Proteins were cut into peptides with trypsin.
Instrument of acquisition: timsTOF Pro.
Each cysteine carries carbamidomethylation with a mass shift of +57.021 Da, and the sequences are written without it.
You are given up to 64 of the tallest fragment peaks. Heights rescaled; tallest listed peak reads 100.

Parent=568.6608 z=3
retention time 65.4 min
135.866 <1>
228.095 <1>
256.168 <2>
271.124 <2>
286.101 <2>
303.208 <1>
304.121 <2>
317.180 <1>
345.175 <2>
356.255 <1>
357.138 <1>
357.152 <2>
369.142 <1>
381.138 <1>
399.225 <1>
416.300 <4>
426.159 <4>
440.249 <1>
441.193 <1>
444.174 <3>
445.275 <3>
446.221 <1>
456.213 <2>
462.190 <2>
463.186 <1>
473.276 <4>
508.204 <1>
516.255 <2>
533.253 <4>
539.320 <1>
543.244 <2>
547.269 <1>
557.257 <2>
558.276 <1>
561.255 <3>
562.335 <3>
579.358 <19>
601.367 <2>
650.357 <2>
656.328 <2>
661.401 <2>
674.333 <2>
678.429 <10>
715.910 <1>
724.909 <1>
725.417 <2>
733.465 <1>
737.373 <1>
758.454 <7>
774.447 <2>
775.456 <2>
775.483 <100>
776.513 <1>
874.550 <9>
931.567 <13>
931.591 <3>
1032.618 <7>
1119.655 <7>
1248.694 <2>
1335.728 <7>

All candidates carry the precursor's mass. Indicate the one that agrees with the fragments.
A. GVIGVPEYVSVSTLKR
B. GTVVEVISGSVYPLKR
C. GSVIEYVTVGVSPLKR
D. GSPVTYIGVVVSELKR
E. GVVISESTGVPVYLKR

Option E, GVVISESTGVPVYLKR. Matched b and y fragment ions: 4 for A, 4 for B, 2 for C, 2 for D and 14 for E.

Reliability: 99%
Ion assignments:
* 775.483 = y6
* 579.358 = y4
* 931.567 = y8
* 678.429 = y5
* 874.550 = y7
* 758.454 = y6-NH3
* 1032.618 = y9
* 1119.655 = y10
* 1335.728 = y12
* 473.276 = int PVYL
* 416.300 = y3
* 562.335 = y4-NH3
* 1248.694 = y11
* 256.168 = b3
* 345.175 = int STGV
* 601.367 = int PVYLK
* 725.417 = y13^2 iso1
* 661.401 = y5-NH3
* 774.447 = y14^2
* 715.910 = y13-H2O^2
* 724.909 = y13^2
* 303.208 = y2